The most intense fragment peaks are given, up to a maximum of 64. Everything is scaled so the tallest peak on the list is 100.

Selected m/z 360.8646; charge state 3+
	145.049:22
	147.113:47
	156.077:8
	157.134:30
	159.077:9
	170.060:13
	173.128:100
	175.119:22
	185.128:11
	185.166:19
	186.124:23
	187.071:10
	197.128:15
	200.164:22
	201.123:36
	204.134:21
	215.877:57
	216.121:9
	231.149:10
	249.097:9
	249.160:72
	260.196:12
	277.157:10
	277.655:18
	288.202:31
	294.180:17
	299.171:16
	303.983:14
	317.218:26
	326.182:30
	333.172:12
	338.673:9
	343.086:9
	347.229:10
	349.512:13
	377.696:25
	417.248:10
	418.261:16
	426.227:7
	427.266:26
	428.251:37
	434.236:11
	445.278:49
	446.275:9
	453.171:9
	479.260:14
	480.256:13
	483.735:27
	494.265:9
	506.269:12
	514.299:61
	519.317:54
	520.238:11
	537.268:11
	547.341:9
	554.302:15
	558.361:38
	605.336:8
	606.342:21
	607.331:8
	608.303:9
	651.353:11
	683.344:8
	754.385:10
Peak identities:
| m/z | ion |
|---|---|
| 175.119 | y1 +R |
| 288.202 | y2 +I |
| 417.248 | y3 +E |
| 554.302 | y4 +H |
| 277.655 | y4^2 |
| 683.344 | y5 +E |
| 754.385 | y6 +A |
| 377.696 | y6^2 |
| 434.236 | y7^2 +I |
| 333.172 | y5-18^2 |
| 186.124 | a2 |
Candidate: NVIAEHEIR 0.90
PTMs: none
Elemental formula: C46H77N15O15
Explained intensity: 14%
Cleavages seen: 7 of 8
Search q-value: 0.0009
Protein match: Ankyrin repeat and SAM domain-containing protein 1A (ANKS1A, A0A3Q1MSQ6)
Taxon: Bos taurus
Order not fixed by the main ion series: N1-V2

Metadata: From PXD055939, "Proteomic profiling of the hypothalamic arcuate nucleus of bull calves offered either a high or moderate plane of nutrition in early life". The origin of the sample is Bos taurus. Recorded for this sample: material: hypothalamic arcuate nucleus. Protease for the digest: trypsin. Peptides were fragmented with HCD and the spectra were recorded on Q Exactive HF.